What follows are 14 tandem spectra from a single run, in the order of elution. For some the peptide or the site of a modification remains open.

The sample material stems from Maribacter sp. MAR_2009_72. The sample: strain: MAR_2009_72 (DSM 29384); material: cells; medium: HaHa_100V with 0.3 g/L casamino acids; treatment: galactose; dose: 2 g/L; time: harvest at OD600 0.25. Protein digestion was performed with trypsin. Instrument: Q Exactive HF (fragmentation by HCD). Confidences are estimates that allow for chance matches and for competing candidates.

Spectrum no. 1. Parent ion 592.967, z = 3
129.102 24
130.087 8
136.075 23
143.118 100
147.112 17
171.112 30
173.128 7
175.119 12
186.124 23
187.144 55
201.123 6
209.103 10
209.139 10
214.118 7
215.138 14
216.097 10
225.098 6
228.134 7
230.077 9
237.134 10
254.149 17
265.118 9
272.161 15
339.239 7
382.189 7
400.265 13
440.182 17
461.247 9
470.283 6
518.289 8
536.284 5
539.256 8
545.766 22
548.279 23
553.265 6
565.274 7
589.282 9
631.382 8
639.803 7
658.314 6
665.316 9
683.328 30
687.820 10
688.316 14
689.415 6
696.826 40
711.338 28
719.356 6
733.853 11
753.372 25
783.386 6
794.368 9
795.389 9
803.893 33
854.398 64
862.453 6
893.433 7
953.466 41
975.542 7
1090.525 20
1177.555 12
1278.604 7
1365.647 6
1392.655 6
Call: GITINTSHVE(+14.02)YSTANR
Certainty: fairly high, 90%
Molecular formula: C75H121N23O27
Calculated mass: 1775.8802 Da
Peak assignments:
y1	175.119
y4	461.247
y5	548.279
y6	711.338
y7	854.398
y8	953.466
y9	1090.525
y9++	545.766
y10	1177.555
y10++	589.282
y11	1278.604
y11++	639.803
y12	1392.655
y12++	696.826
y13++	753.372
y14++	803.893
b2	171.112
b3	272.161
y12-H2O++	687.820
y12-NH3++	688.316
b3-H2O	254.149
a2	143.118
int(IT-CO)	187.144
int(HV-CO)	209.139
int(IT)	215.138
int(NT)	216.097
int(SH)	225.098
int(IN)	228.134
int(HV)	237.134
Imm-Y	136.075

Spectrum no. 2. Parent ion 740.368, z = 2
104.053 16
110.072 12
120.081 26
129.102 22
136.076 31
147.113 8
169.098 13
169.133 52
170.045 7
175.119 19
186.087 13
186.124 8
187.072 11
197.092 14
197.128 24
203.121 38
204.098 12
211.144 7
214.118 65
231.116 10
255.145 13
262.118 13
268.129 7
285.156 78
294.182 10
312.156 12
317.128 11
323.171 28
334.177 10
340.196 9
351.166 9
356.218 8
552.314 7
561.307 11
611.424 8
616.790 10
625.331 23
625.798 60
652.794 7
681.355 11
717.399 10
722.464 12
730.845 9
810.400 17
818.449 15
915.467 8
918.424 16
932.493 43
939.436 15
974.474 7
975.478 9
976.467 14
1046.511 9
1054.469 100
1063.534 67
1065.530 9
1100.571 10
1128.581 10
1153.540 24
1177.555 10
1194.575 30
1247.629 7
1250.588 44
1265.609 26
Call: VNAMMNTRPIFNA picked at isotope +1
Certainty: high, 99%
Molecular formula: C63H103N19O18S2
Calculated mass: 1477.7170 Da
Peak assignments:
y2	204.098
y3	351.166
y5	561.307
y6	717.399
y7	818.449
y8	932.493
y9	1063.534
y10	1194.575
y11	1265.609
b2	214.118
b3	285.156
b8	918.424
y2-H2O	186.087
y2-NH3	187.072
y8-NH3	915.467
y9-NH3	1046.511
y10-NH3	1177.555
b2-NH3	197.092
b3-NH3	268.129
a2	186.124
int(NAM)	317.128
Imm-M	104.053
Imm-F	120.081

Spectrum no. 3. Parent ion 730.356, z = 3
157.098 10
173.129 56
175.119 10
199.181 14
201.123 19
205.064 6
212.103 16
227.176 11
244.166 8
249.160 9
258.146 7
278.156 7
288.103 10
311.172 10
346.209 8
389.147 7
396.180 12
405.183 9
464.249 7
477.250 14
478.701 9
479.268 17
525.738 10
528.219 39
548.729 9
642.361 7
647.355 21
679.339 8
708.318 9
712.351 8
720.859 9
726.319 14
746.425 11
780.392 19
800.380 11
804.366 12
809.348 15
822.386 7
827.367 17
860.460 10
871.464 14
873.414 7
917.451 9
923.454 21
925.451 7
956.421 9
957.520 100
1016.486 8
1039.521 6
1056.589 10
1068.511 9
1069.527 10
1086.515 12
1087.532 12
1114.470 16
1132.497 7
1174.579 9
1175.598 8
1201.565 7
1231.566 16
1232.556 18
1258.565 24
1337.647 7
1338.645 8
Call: HGAFDPTTM(+15.99)GTVPNVGLMAQK picked at isotope +1
Certainty: high, 99%
Molecular formula: C94H150N26O30S2
Calculated mass: 2187.0453 Da
Peak assignments:
y3	346.209
y4	477.250
y6	647.355
y7	746.425
y8	860.460
y9	957.520
y9++	479.268
y10	1056.589
b5	528.219
b7	726.319
b8	827.367
y2-NH3	258.146
b7-H2O	708.318
b8-H2O	809.348
b8-H2O++	405.183
b9-H2O++	478.701
b11-H2O	1114.470
int(VPN)	311.172

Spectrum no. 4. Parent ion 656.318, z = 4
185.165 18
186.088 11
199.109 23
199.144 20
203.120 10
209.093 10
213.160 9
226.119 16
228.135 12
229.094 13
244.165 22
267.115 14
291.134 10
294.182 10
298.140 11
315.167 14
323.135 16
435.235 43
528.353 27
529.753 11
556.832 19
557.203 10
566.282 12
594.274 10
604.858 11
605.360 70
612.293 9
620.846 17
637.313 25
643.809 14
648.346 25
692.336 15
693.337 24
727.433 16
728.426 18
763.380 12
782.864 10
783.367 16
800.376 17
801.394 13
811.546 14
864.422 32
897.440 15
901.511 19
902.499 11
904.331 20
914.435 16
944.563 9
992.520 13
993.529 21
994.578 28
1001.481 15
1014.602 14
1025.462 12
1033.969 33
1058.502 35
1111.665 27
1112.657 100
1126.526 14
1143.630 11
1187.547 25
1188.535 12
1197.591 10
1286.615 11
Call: no peptide assigned

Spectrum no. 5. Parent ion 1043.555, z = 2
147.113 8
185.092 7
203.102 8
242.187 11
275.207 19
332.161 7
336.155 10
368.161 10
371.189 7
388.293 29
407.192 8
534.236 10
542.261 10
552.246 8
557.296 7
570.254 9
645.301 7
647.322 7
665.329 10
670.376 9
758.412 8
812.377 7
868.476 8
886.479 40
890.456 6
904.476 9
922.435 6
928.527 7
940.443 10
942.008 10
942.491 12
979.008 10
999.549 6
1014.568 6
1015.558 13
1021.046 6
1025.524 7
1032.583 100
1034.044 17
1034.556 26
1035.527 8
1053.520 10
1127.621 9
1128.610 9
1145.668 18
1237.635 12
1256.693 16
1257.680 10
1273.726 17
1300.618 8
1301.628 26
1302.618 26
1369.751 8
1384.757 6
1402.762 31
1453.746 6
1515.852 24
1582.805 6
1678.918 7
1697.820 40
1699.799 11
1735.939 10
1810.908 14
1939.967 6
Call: TTFGYLEQIPFREDLKK picked at isotope +1
Certainty: high, 99%
Molecular formula: C97H149N23O28
Calculated mass: 2084.0942 Da
Peak assignments:
y1	147.113
y2	275.207
y3	388.293
y8	1032.583
y9	1145.668
y10	1273.726
y11	1402.762
y12	1515.852
y13	1678.918
y14	1735.939
y14++	868.476
y15++	942.008
b2	203.102
b4	407.192
b5	570.254
b7	812.377
b8	940.443
b9	1053.520
b12	1453.746
b13	1582.805
b14	1697.820
b15	1810.908
y8-H2O	1014.568
y8-NH3	1015.558
y10-NH3	1256.693
y11-H2O	1384.757
b2-H2O	185.092
b3-H2O	332.161
b5-H2O	552.246
b6-H2O	665.329
b8-H2O	922.435
b9-H2O	1035.527
a5	542.261
a9	1025.524
precursor-H2O++	1034.044
int(LK)	242.187
int(FGY)	368.161
int(LEQ)	371.189
int(PFRED)	645.301

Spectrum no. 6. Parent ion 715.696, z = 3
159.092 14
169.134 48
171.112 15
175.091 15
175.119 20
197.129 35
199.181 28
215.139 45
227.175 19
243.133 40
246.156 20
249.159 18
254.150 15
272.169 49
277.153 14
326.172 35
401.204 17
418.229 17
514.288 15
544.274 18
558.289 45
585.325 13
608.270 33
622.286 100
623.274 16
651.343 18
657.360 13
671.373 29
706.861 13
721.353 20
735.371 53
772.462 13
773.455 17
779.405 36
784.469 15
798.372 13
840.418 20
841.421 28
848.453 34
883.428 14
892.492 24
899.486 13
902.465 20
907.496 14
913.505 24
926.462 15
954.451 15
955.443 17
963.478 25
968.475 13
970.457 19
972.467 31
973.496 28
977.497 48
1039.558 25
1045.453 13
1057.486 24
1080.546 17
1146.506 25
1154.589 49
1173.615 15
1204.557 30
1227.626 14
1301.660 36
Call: IETGIANTGDPVEIIGM(+15.99)GAE(+14.02)K
Certainty: fairly high, 85%
Molecular formula: C91H153N23O34S
Calculated mass: 2144.0671 Da
Peak assignments:
y4	418.229
y6	622.286
y7	735.371
y8	848.453
y9	977.497
y11	1173.615
b2	243.133
b4	401.204
b5	514.288
b6	585.325
b10	972.467
y6-CH4SO	558.289
y7-CH4SO	671.373
y9-CH4SO	913.505
b3-H2O	326.172
b9-NH3	840.418
b10-H2O	954.451
b10-NH3	955.443
a2	215.139

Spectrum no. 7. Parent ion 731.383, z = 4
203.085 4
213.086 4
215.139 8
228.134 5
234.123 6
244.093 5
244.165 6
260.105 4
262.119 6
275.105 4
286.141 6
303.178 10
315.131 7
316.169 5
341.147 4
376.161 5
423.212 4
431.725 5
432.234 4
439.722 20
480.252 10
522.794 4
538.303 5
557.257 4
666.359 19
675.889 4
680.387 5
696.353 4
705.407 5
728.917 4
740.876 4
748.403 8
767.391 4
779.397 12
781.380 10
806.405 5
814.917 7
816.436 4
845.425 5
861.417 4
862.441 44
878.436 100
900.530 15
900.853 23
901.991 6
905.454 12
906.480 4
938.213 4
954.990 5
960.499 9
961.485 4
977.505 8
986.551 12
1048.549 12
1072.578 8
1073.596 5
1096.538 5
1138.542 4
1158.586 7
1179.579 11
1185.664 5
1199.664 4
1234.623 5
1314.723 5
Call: TFRETLNPILENEAIMAVPDQYSIR picked at isotope +2
Certainty: high, 99%
Molecular formula: C129H206N34O41S
Calculated mass: 2919.4800 Da
Peak assignments:
y4	538.303
y5	666.359
y6	781.380
y7	878.436
y7++	439.722
y8	977.505
y9	1048.549
y10	1179.579
b6	748.403
b7	862.441
b7++	431.725
b8++	480.252
b9	1072.578
b10	1185.664
b11	1314.723
b13++	779.397
b14++	814.917
y7-NH3	861.417
b7-NH3	845.425
b7-NH3++	423.212
b14-NH3++	806.405
int(MA)	203.085
int(PD)	213.086
int(TL)	215.139
int(LN)	228.134
int(EN)	244.093
int(NEA)	315.131
int(AIM)	316.169
int(PDQ)	341.147
int(PILENE)	696.353

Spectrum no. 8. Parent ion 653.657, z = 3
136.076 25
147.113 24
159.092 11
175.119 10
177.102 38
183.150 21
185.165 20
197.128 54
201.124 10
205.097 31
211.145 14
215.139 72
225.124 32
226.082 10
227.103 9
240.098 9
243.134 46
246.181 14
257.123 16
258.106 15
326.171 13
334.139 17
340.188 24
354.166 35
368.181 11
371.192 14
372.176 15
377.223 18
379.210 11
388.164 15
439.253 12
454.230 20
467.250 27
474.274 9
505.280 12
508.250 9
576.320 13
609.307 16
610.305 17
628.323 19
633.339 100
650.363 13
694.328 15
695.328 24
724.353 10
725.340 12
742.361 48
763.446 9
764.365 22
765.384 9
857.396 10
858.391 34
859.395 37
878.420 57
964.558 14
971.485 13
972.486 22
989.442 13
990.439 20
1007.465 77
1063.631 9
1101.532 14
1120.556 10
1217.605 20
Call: EIELE(+14.02)NPLENMGAQMVK
Certainty: fairly high, 90%
Molecular formula: C83H139N21O29S2
Calculated mass: 1957.9489 Da
Peak assignments:
y1	147.113
y2	246.181
y3	377.223
y4	505.280
y5	576.320
y6	633.339
y8	878.420
y9	1007.465
y10	1120.556
y11	1217.605
y11++	609.307
b2	243.134
b3	372.176
b5	628.323
b6	742.361
y9-H2O	989.442
y9-NH3	990.439
b2-H2O	225.124
b3-H2O	354.166
b4-H2O	467.250
b5-H2O	610.305
b6-H2O	724.353
b6-NH3	725.340
a2	215.139
int(PL-CO)	183.150
int(PL)	211.145
int(E(+14.02)N-H2O)	240.098
int(GAQ)	257.123
int(E(+14.02)N)	258.106
int(PLE)	340.188
int(LE(+14.02)N)	371.192
int(MGAQ)	388.164
int(NPLE)	454.230

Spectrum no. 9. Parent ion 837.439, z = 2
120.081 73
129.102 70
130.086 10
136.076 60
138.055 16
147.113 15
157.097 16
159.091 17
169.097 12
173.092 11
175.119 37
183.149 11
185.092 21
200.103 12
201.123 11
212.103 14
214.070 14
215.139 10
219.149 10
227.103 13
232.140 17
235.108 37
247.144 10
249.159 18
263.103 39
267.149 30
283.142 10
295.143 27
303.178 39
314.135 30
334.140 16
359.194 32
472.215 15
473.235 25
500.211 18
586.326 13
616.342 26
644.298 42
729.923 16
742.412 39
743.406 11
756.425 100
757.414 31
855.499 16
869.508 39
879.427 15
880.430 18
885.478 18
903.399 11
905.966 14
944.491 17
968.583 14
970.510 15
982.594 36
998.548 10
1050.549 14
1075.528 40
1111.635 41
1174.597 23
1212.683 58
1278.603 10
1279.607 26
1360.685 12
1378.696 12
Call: DFAQTELLPE(+14.02)VIER
Certainty: low, 40%
Next best: DFAQTELLPEVIE(+14.02)R, low, 40%
These differ only in where the modification sits.
Peak assignments for the leading candidate:
y1	175.119
y6	756.425
y7	869.508
y8	982.594
y9	1111.635
y10	1212.683
b2	263.103
b3	334.140
a2	235.108
Imm-F	120.081

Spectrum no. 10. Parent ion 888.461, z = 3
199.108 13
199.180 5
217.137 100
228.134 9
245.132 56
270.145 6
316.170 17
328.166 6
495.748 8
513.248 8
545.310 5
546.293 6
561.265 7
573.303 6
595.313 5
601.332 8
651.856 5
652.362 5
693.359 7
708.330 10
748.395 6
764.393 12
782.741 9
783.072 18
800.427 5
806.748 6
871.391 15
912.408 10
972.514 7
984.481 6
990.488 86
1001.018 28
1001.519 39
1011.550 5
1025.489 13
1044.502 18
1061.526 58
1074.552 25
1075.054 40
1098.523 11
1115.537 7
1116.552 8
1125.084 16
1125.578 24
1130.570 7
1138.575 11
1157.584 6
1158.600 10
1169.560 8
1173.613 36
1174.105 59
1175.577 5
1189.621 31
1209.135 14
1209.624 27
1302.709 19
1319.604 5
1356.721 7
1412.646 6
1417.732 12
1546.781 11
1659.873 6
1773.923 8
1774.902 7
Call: MIAPTFGGINLEDIKAPEAFEIER picked at isotope +2
Certainty: high, 99%
Molecular formula: C120H189N29O37S
Calculated mass: 2660.3520 Da
Peak assignments:
y4	546.293
y5	693.359
y6	764.393
y8	990.488
y8++	495.748
y9	1061.526
y10	1189.621
y10++	595.313
y11	1302.709
y11++	651.856
y12	1417.732
y13	1546.781
y14	1659.873
y15	1773.923
y17++	972.514
y18++	1001.018
y19++	1074.552
y20++	1125.084
y21++	1173.613
y21+++	782.741
y22++	1209.135
b2	245.132
b3	316.170
y9-NH3	1044.502
y20-NH3++	1116.552
a2	217.137
int(PT)	199.108
int(IN)	228.134
int(APT)	270.145
int(PTFGGI)	573.303
y11++ iso1	652.362
y21+++ iso1	783.072
y18++ iso1	1001.519
y19++ iso1	1075.054
y20++ iso1	1125.578
y21++ iso1	1174.105

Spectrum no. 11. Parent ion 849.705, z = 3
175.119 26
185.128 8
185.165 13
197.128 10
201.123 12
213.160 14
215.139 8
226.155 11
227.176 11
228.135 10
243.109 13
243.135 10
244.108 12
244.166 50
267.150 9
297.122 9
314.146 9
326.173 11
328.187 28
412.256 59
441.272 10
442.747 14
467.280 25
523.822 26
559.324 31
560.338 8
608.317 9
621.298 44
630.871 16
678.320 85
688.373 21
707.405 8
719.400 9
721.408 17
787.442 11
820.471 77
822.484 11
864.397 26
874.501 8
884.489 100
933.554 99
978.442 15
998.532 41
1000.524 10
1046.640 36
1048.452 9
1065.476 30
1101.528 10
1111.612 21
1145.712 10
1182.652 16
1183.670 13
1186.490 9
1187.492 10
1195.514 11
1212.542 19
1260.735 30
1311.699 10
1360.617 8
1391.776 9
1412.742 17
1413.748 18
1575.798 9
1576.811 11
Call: YGGGFDQAFGWFFSNWGPSFDR picked at isotope +2
Certainty: fairly high, 90%
Molecular formula: C123H149N29O32
Calculated mass: 2544.0923 Da
Peak assignments:
y1	175.119
y5	621.298
y6	678.320
y7	864.397
y8	978.442
y9	1065.476
y10	1212.542
b11	1186.490
y9-NH3	1048.452
y10-NH3	1195.514
b11 iso1	1187.492

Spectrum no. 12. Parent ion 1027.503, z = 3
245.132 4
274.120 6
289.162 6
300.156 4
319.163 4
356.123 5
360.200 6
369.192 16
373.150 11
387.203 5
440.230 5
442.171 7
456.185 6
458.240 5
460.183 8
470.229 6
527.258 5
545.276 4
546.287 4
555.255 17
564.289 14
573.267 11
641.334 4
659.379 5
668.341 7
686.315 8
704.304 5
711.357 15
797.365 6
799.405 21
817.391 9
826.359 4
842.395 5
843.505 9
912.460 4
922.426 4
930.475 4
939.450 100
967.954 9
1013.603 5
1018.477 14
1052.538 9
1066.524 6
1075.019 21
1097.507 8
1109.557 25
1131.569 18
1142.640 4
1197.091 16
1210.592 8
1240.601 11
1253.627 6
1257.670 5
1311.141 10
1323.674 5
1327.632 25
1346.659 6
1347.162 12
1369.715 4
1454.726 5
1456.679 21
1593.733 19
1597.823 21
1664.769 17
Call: LSWADLMILTGNVAHESMGLPMFGFAGGR picked at isotope +2
Certainty: high, 99%
Molecular formula: C138H212N36O38S3
Calculated mass: 3077.4925 Da
Peak assignments:
y3	289.162
y4	360.200
y6	564.289
y7	711.357
y8	842.395
y9	939.450
y9++	470.229
y10	1052.538
y11	1109.557
y12	1240.601
y13	1327.632
y14	1456.679
y15	1593.733
y15++	797.365
y16	1664.769
y19++	967.954
y20++	1018.477
y21++	1075.019
y22++	1131.569
y23++	1197.091
y24++	1253.627
y25++	1311.141
y26++	1346.659
b3	387.203
b4	458.240
b5	573.267
b7	817.391
b8	930.475
y9-NH3	922.426
b3-H2O	369.192
b4-H2O	440.230
b5-H2O	555.255
b6-H2O	668.341
b8-H2O	912.460
a5	545.276
int(LM)	245.132
int(SW)	274.120
int(ADL)	300.156
int(WAD)	373.150
int(SWAD)	460.183
y26++ iso1	1347.162

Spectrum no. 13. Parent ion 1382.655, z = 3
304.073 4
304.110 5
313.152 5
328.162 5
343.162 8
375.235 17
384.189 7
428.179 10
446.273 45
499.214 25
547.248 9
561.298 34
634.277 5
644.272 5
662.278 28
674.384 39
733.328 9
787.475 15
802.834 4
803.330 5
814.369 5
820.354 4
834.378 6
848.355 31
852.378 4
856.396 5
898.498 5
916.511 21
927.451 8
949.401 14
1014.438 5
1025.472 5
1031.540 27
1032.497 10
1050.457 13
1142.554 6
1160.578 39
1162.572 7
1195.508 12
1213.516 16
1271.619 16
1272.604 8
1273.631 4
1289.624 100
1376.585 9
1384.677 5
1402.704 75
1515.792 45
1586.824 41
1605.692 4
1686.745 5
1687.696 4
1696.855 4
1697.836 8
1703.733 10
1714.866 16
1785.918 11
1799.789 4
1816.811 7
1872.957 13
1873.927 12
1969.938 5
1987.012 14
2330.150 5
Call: DPSQAYWTTYYNNVIN(+0.98)DLNSAQALIEEDEILDAVTR
Certainty: low, 55%
Next best: DPSQAYWTTYYNNVINDLNSAQALIEEDEILDAVTR picked at isotope +1, very low, 25%; DPSQAYWTTYYNNVINDLN(+0.98)SAQALIEEDEILDAVTR, very low, 10%
The 1 Da shift has two readings: isotope or deamidation.
Peak assignments for the leading candidate:
y3	375.235
y4	446.273
y5	561.298
y6	674.384
y7	787.475
y8	916.511
y9	1031.540
y10	1160.578
y11	1289.624
y12	1402.704
y13	1515.792
y14	1586.824
y15	1714.866
y16	1785.918
y17	1872.957
y18	1987.012
y21	2330.150
b4	428.179
b5	499.214
b6	662.278
b7	848.355
b8	949.401
b9	1050.457
b10	1213.516
b11	1376.585
b14	1703.733
b15	1816.811
y8-H2O	898.498
y11-H2O	1271.619
y11-NH3	1272.604
b6-H2O	644.272
b10-H2O	1195.508
b15-NH3	1799.789
int(PSQ)	313.152
int(NNV)	328.162
int(DLN)	343.162
int(PSQA)	384.189
int(PSQAY)	547.248
int(PSQAYW)	733.328

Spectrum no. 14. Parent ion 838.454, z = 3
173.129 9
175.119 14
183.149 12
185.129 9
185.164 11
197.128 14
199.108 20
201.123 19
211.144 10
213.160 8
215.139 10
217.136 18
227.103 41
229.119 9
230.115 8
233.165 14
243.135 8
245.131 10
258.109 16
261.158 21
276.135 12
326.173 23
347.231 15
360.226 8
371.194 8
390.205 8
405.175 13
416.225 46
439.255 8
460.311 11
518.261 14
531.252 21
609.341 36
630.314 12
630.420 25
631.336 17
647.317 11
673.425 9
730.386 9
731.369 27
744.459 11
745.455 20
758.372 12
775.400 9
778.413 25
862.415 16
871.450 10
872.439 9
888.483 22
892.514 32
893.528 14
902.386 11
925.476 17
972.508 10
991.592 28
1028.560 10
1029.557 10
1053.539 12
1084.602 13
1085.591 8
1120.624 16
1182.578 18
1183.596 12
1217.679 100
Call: FLEQLFFQEIPEVFDGLITVK picked at isotope +1
Certainty: high, 99%
Molecular formula: C122H182N24O33
Calculated mass: 2511.3301 Da
Peak assignments:
y3	347.231
y4	460.311
y6	630.420
y7	745.455
y8	892.514
y9	991.592
y10	1120.624
y11	1217.679
y11++	609.341
b2	261.158
b3	390.205
b4	518.261
b5	631.336
b6	778.413
b7	925.476
b8	1053.539
b9	1182.578
a2	233.165
int(TV-CO)	173.129
int(IP-CO)	183.149
int(IT-H2O)	197.128
int(PE-CO)	199.108
int(TV)	201.123
int(IP)	211.144
int(IT)	215.139
int(PE)	227.103
int(EV)	229.119
int(EQ-CO)	230.115
int(LE)	243.135
int(EQ)	258.109
int(FQ)	276.135
int(PEV)	326.173
int(LEQ)	371.194
int(FQE)	405.175
int(IPEV)	439.255